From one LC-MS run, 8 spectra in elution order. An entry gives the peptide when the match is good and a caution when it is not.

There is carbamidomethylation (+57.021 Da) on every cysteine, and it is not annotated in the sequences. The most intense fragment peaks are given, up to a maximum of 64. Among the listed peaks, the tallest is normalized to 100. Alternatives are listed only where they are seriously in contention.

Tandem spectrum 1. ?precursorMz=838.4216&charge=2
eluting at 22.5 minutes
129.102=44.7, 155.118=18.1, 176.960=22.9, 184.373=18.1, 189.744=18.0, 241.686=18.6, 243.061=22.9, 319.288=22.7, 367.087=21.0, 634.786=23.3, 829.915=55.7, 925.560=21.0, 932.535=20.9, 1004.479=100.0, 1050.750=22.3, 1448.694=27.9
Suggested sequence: KVSAANTPTQSSSNQR (prob. 60%); else something else (prob. 40%)
Peak identities:
129.102=44.7 ?, 155.118=18.1 ?, 176.960=22.9 ?, 184.373=18.1 ?, 189.744=18.0 ?, 241.686=18.6 ?, 243.061=22.9 ?, 319.288=22.7 ?, 367.087=21.0 ?, 634.786=23.3 ?, 829.915=55.7 parent-NH3++, 925.560=21.0 ?, 932.535=20.9 ?, 1004.479=100.0 y9, 1050.750=22.3 ?, 1448.694=27.9 y14

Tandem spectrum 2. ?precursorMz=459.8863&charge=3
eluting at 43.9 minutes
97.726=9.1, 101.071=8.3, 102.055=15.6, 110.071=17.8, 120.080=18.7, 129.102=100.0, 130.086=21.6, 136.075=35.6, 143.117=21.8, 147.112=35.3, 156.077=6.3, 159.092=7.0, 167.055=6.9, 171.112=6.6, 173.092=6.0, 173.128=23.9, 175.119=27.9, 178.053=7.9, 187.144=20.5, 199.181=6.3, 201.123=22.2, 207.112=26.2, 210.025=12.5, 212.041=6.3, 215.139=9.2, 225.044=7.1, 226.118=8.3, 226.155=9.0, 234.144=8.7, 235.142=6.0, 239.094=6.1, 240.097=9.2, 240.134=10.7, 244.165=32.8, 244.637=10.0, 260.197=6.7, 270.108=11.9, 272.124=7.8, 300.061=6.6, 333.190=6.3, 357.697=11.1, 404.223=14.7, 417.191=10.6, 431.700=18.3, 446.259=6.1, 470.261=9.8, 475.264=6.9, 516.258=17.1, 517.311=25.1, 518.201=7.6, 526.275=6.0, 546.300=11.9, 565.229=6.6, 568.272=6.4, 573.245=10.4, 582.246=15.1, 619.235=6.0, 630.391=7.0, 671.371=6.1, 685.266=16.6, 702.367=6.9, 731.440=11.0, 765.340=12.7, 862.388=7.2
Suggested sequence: KQCVPGDEGYPK (prob. 90%)
Taxon: Drosophila melanogaster
Order taken from the database: K1-C3, G6-Y10
Peak identities:
97.726=9.1 ?, 101.071=8.3 immonium Q, 102.055=15.6 immonium E, 110.071=17.8 ?, 120.080=18.7 b2-H2O++, 129.102=100.0 y1-H2O, 130.086=21.6 y1-NH3, 136.075=35.6 immonium Y, 143.117=21.8 ?, 147.112=35.3 y1, 156.077=6.3 ?, 159.092=7.0 ?, 167.055=6.9 ?, 171.112=6.6 ?, 173.092=6.0 ?, 173.128=23.9 ?, 175.119=27.9 ?, 178.053=7.9 ?, 187.144=20.5 ?, 199.181=6.3 ?, 201.123=22.2 ?, 207.112=26.2 ?, 210.025=12.5 ?, 212.041=6.3 ?, 215.139=9.2 ?, 225.044=7.1 ?, 226.118=8.3 ?, 226.155=9.0 y2-H2O, 234.144=8.7 ?, 235.142=6.0 ?, 239.094=6.1 ?, 240.097=9.2 ?, 240.134=10.7 b2-NH3, 244.165=32.8 y2, 244.637=10.0 ?, 260.197=6.7 ?, 270.108=11.9 internal-PGD, 272.124=7.8 ?, 300.061=6.6 ?, 333.190=6.3 ?, 357.697=11.1 ?, 404.223=14.7 ?, 417.191=10.6 b3, 431.700=18.3 y8++, 446.259=6.1 ?, 470.261=9.8 ?, 475.264=6.9 ?, 516.258=17.1 b4, 517.311=25.1 ?, 518.201=7.6 ?, 526.275=6.0 ?, 546.300=11.9 ?, 565.229=6.6 ?, 568.272=6.4 ?, 573.245=10.4 ?, 582.246=15.1 ?, 619.235=6.0 internal-PGDEGY, 630.391=7.0 ?, 671.371=6.1 ?, 685.266=16.6 ?, 702.367=6.9 ?, 731.440=11.0 ?, 765.340=12.7 y7, 862.388=7.2 y8

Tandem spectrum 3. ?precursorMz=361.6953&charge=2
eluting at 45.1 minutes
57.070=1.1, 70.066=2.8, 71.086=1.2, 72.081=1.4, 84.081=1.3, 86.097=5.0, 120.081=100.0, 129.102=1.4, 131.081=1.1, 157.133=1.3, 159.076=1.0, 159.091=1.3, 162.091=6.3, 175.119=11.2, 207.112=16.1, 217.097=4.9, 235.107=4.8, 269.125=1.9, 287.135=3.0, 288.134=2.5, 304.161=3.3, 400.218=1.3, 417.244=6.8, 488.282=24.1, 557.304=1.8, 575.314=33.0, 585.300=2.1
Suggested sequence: FSNLGGK (prob. 70%); else something else (prob. 30%)
Peak identities:
57.070=1.1 ?, 70.066=2.8 ?, 71.086=1.2 ?, 72.081=1.4 ?, 84.081=1.3 immonium K-NH3, 86.097=5.0 immonium L/I, 120.081=100.0 immonium F, 129.102=1.4 y1-H2O, 131.081=1.1 ?, 157.133=1.3 ?, 159.076=1.0 ?, 159.091=1.3 ?, 162.091=6.3 ?, 175.119=11.2 ?, 207.112=16.1 a2, 217.097=4.9 b2-H2O, 235.107=4.8 b2, 269.125=1.9 ?, 287.135=3.0 ?, 288.134=2.5 ?, 304.161=3.3 ?, 400.218=1.3 ?, 417.244=6.8 ?, 488.282=24.1 y5, 557.304=1.8 y6-H2O, 575.314=33.0 y6, 585.300=2.1 ?

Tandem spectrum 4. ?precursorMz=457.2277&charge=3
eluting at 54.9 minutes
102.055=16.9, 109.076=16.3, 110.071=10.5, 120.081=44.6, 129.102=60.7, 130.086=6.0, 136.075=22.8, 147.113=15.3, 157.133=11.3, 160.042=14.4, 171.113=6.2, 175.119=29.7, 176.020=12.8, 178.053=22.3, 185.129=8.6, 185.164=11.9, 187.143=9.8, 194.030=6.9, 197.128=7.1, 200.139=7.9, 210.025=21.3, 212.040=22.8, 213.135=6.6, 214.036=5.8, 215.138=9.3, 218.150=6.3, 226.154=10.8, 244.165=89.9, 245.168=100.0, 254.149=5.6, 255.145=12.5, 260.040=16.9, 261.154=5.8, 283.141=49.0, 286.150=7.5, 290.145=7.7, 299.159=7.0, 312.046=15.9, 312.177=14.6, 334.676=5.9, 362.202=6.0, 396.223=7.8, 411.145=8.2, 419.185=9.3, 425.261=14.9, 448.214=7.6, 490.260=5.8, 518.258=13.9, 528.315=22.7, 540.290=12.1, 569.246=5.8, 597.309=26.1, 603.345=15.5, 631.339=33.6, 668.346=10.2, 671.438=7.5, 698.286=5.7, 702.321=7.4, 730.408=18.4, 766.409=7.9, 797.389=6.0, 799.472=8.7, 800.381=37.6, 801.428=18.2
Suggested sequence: DSKLEEAGDLHR (prob. 90%)
Taxon: Drosophila melanogaster
Order taken from the database: D1-E5
Peak identities:
102.055=16.9 immonium E, 109.076=16.3 ?, 110.071=10.5 immonium H, 120.081=44.6 ?, 129.102=60.7 ?, 130.086=6.0 ?, 136.075=22.8 ?, 147.113=15.3 ?, 157.133=11.3 ?, 160.042=14.4 ?, 171.113=6.2 ?, 175.119=29.7 y1, 176.020=12.8 ?, 178.053=22.3 ?, 185.129=8.6 ?, 185.164=11.9 ?, 187.143=9.8 ?, 194.030=6.9 ?, 197.128=7.1 ?, 200.139=7.9 ?, 210.025=21.3 ?, 212.040=22.8 ?, 213.135=6.6 y3++, 214.036=5.8 ?, 215.138=9.3 ?, 218.150=6.3 ?, 226.154=10.8 ?, 244.165=89.9 ?, 245.168=100.0 ?, 254.149=5.6 ?, 255.145=12.5 ?, 260.040=16.9 ?, 261.154=5.8 ?, 283.141=49.0 ?, 286.150=7.5 ?, 290.145=7.7 ?, 299.159=7.0 y5++, 312.046=15.9 ?, 312.177=14.6 y2, 334.676=5.9 y6++, 362.202=6.0 ?, 396.223=7.8 ?, 411.145=8.2 ?, 419.185=9.3 ?, 425.261=14.9 y3, 448.214=7.6 ?, 490.260=5.8 ?, 518.258=13.9 ?, 528.315=22.7 ?, 540.290=12.1 y4, 569.246=5.8 ?, 597.309=26.1 y5, 603.345=15.5 ?, 631.339=33.6 ?, 668.346=10.2 y6, 671.438=7.5 ?, 698.286=5.7 ?, 702.321=7.4 ?, 730.408=18.4 ?, 766.409=7.9 ?, 797.389=6.0 y7, 799.472=8.7 ?, 800.381=37.6 ?, 801.428=18.2 ?

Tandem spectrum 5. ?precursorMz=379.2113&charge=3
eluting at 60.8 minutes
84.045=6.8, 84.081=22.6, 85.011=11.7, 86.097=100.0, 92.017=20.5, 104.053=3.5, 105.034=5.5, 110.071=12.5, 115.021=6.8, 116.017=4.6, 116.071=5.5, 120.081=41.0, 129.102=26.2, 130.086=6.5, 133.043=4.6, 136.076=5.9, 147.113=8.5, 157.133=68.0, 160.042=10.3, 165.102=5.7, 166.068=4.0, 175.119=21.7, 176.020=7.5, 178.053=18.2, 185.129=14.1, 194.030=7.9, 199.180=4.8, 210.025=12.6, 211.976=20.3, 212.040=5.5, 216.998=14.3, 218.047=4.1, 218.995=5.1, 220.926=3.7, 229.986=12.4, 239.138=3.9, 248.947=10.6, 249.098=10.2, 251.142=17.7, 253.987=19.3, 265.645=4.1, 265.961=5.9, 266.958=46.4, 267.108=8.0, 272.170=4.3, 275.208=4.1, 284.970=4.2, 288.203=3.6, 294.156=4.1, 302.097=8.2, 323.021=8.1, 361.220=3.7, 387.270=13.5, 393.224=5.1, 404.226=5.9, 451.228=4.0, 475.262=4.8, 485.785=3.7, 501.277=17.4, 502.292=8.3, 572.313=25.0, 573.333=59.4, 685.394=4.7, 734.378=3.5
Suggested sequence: ALEHIPNSVR (prob. 99%)
Taxon: Drosophila melanogaster
Order taken from the database: A1-L2, E3-H4, S8-V9
Peak identities:
84.045=6.8 immonium E-H2O, 84.081=22.6 ?, 85.011=11.7 ?, 86.097=100.0 immonium L/I, 92.017=20.5 ?, 104.053=3.5 ?, 105.034=5.5 ?, 110.071=12.5 immonium H, 115.021=6.8 ?, 116.017=4.6 ?, 116.071=5.5 ?, 120.081=41.0 ?, 129.102=26.2 ?, 130.086=6.5 ?, 133.043=4.6 ?, 136.076=5.9 ?, 147.113=8.5 ?, 157.133=68.0 a2, 160.042=10.3 ?, 165.102=5.7 ?, 166.068=4.0 ?, 175.119=21.7 y1, 176.020=7.5 ?, 178.053=18.2 ?, 185.129=14.1 b2, 194.030=7.9 ?, 199.180=4.8 ?, 210.025=12.6 ?, 211.976=20.3 ?, 212.040=5.5 ?, 216.998=14.3 ?, 218.047=4.1 ?, 218.995=5.1 ?, 220.926=3.7 ?, 229.986=12.4 ?, 239.138=3.9 ?, 248.947=10.6 ?, 249.098=10.2 ?, 251.142=17.7 ?, 253.987=19.3 ?, 265.645=4.1 ?, 265.961=5.9 ?, 266.958=46.4 ?, 267.108=8.0 ?, 272.170=4.3 ?, 275.208=4.1 ?, 284.970=4.2 ?, 288.203=3.6 ?, 294.156=4.1 ?, 302.097=8.2 ?, 323.021=8.1 ?, 361.220=3.7 y3, 387.270=13.5 ?, 393.224=5.1 ?, 404.226=5.9 ?, 451.228=4.0 b4, 475.262=4.8 y4, 485.785=3.7 ?, 501.277=17.4 ?, 502.292=8.3 ?, 572.313=25.0 y5, 573.333=59.4 ?, 685.394=4.7 y6, 734.378=3.5 ?

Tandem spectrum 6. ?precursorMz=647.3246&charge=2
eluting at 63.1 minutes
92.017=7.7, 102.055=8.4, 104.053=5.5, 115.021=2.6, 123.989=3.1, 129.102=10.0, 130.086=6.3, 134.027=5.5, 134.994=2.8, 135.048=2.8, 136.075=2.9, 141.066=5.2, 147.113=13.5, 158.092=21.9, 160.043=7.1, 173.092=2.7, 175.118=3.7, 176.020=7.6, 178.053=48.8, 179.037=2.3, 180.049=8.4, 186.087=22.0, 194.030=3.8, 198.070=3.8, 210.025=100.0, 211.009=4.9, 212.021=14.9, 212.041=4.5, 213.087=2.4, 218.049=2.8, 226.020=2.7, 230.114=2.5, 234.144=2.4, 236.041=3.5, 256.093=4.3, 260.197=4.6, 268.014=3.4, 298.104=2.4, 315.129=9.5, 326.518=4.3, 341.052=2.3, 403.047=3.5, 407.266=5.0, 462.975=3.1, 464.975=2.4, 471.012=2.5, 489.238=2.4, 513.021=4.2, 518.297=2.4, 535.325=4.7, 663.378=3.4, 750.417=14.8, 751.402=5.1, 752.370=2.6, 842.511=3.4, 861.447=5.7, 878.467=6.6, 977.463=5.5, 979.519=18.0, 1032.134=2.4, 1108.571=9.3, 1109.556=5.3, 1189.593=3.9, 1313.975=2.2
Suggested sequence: NAETQSQQFLK (prob. 99%)
Taxon: Drosophila melanogaster
Order taken from the database: N1-A2
Peak identities:
92.017=7.7 ?, 102.055=8.4 immonium E, 104.053=5.5 ?, 115.021=2.6 ?, 123.989=3.1 ?, 129.102=10.0 y1-H2O, 130.086=6.3 y1-NH3, 134.027=5.5 ?, 134.994=2.8 ?, 135.048=2.8 ?, 136.075=2.9 ?, 141.066=5.2 ?, 147.113=13.5 y1, 158.092=21.9 a2, 160.043=7.1 ?, 173.092=2.7 ?, 175.118=3.7 ?, 176.020=7.6 ?, 178.053=48.8 ?, 179.037=2.3 ?, 180.049=8.4 ?, 186.087=22.0 b2, 194.030=3.8 ?, 198.070=3.8 ?, 210.025=100.0 ?, 211.009=4.9 ?, 212.021=14.9 ?, 212.041=4.5 ?, 213.087=2.4 ?, 218.049=2.8 ?, 226.020=2.7 ?, 230.114=2.5 ?, 234.144=2.4 ?, 236.041=3.5 ?, 256.093=4.3 ?, 260.197=4.6 y2, 268.014=3.4 ?, 298.104=2.4 b3-NH3, 315.129=9.5 b3, 326.518=4.3 ?, 341.052=2.3 ?, 403.047=3.5 ?, 407.266=5.0 y3, 462.975=3.1 ?, 464.975=2.4 ?, 471.012=2.5 ?, 489.238=2.4 ?, 513.021=4.2 ?, 518.297=2.4 y4-NH3, 535.325=4.7 y4, 663.378=3.4 y5, 750.417=14.8 y6, 751.402=5.1 ?, 752.370=2.6 ?, 842.511=3.4 ?, 861.447=5.7 y7-NH3, 878.467=6.6 y7, 977.463=5.5 ?, 979.519=18.0 y8, 1032.134=2.4 ?, 1108.571=9.3 y9, 1109.556=5.3 ?, 1189.593=3.9 ?, 1313.975=2.2 ?

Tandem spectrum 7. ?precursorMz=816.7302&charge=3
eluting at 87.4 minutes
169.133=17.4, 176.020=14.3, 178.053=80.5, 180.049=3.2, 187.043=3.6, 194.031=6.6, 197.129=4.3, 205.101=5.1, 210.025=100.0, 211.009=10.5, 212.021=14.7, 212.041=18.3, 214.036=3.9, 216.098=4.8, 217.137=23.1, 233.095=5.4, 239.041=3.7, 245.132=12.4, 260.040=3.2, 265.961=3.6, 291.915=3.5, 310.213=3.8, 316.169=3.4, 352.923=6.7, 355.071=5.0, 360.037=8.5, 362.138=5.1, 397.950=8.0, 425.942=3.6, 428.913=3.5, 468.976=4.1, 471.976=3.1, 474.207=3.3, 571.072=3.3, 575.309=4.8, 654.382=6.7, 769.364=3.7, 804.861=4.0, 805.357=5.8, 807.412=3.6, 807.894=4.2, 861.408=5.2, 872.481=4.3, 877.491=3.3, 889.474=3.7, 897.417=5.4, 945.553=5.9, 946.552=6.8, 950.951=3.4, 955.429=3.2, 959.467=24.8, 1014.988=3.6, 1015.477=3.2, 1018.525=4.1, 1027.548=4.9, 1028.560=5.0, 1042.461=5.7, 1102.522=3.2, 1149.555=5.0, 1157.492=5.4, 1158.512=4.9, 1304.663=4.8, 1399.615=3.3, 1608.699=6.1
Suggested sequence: IMASQPVINDTEMETNVGKENK (prob. 90%)
Taxon: Drosophila melanogaster
Order taken from the database: I1-M2, S4-Q5, P6-V7, N9-E12, T15-V17, G18-K22
Peak identities:
169.133=17.4 ?, 176.020=14.3 ?, 178.053=80.5 ?, 180.049=3.2 ?, 187.043=3.6 ?, 194.031=6.6 ?, 197.129=4.3 ?, 205.101=5.1 ?, 210.025=100.0 ?, 211.009=10.5 ?, 212.021=14.7 ?, 212.041=18.3 ?, 214.036=3.9 ?, 216.098=4.8 ?, 217.137=23.1 a2, 233.095=5.4 ?, 239.041=3.7 ?, 245.132=12.4 b2, 260.040=3.2 ?, 265.961=3.6 ?, 291.915=3.5 ?, 310.213=3.8 ?, 316.169=3.4 b3, 352.923=6.7 ?, 355.071=5.0 ?, 360.037=8.5 ?, 362.138=5.1 ?, 397.950=8.0 ?, 425.942=3.6 ?, 428.913=3.5 ?, 468.976=4.1 ?, 471.976=3.1 ?, 474.207=3.3 ?, 571.072=3.3 ?, 575.309=4.8 y5, 654.382=6.7 ?, 769.364=3.7 ?, 804.861=4.0 y14++, 805.357=5.8 y14++ isotope, 807.412=3.6 ?, 807.894=4.2 ?, 861.408=5.2 y15++, 872.481=4.3 ?, 877.491=3.3 ?, 889.474=3.7 y8, 897.417=5.4 ?, 945.553=5.9 ?, 946.552=6.8 ?, 950.951=3.4 y17-NH3++, 955.429=3.2 ?, 959.467=24.8 y17++, 1014.988=3.6 y18-NH3++, 1015.477=3.2 ?, 1018.525=4.1 y9, 1027.548=4.9 ?, 1028.560=5.0 ?, 1042.461=5.7 ?, 1102.522=3.2 y20++, 1149.555=5.0 y10, 1157.492=5.4 ?, 1158.512=4.9 ?, 1304.663=4.8 ?, 1399.615=3.3 ?, 1608.699=6.1 y14

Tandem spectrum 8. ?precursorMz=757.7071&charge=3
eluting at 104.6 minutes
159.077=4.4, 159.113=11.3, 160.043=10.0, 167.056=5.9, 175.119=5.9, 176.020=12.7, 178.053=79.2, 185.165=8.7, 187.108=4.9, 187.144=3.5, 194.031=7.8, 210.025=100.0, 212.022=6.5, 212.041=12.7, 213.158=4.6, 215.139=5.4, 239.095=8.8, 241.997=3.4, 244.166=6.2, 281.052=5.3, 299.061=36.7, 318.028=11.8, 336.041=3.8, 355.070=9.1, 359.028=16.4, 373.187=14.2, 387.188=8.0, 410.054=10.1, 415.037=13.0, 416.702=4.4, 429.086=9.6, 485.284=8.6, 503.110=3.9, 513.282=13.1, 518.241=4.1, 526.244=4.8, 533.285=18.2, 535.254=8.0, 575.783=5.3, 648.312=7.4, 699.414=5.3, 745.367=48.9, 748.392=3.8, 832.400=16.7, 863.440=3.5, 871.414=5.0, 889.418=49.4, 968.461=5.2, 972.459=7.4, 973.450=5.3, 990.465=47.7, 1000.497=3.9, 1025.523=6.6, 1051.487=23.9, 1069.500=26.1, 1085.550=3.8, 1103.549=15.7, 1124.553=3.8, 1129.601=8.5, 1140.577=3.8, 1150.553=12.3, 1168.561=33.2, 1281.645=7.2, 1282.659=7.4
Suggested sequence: VIYHPNEDTVITGSPDMNIR (prob. 99%)
Taxon: Drosophila melanogaster
Order taken from the database: V1-I2, Y3-H4, P5-T9, M17-I19
Peak identities:
159.077=4.4 internal-TG, 159.113=11.3 ?, 160.043=10.0 ?, 167.056=5.9 ?, 175.119=5.9 y1, 176.020=12.7 ?, 178.053=79.2 ?, 185.165=8.7 a2, 187.108=4.9 ?, 187.144=3.5 internal-IT-CO, 194.031=7.8 ?, 210.025=100.0 ?, 212.022=6.5 ?, 212.041=12.7 ?, 213.158=4.6 b2, 215.139=5.4 internal-IT, 239.095=8.8 ?, 241.997=3.4 ?, 244.166=6.2 ?, 281.052=5.3 ?, 299.061=36.7 ?, 318.028=11.8 ?, 336.041=3.8 ?, 355.070=9.1 ?, 359.028=16.4 ?, 373.187=14.2 y6++, 387.188=8.0 ?, 410.054=10.1 ?, 415.037=13.0 ?, 416.702=4.4 y7++, 429.086=9.6 ?, 485.284=8.6 a4, 503.110=3.9 ?, 513.282=13.1 b4, 518.241=4.1 ?, 526.244=4.8 b9-H2O++, 533.285=18.2 y4, 535.254=8.0 b9++, 575.783=5.3 b10-H2O++, 648.312=7.4 y5, 699.414=5.3 ?, 745.367=48.9 y6, 748.392=3.8 ?, 832.400=16.7 y7, 863.440=3.5 ?, 871.414=5.0 y8-H2O, 889.418=49.4 y8, 968.461=5.2 ?, 972.459=7.4 y9-H2O, 973.450=5.3 y9-NH3, 990.465=47.7 y9, 1000.497=3.9 ?, 1025.523=6.6 ?, 1051.487=23.9 b9-H2O, 1069.500=26.1 b9, 1085.550=3.8 y10-H2O, 1103.549=15.7 y10, 1124.553=3.8 ?, 1129.601=8.5 ?, 1140.577=3.8 ?, 1150.553=12.3 b10-H2O, 1168.561=33.2 b10, 1281.645=7.2 b11, 1282.659=7.4 ?

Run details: Sample organism: Drosophila melanogaster. The sample: material: whole adult flies; extract: anti-GFP immunoprecipitate. For digestion, trypsin was used. Acquired on Q Exactive.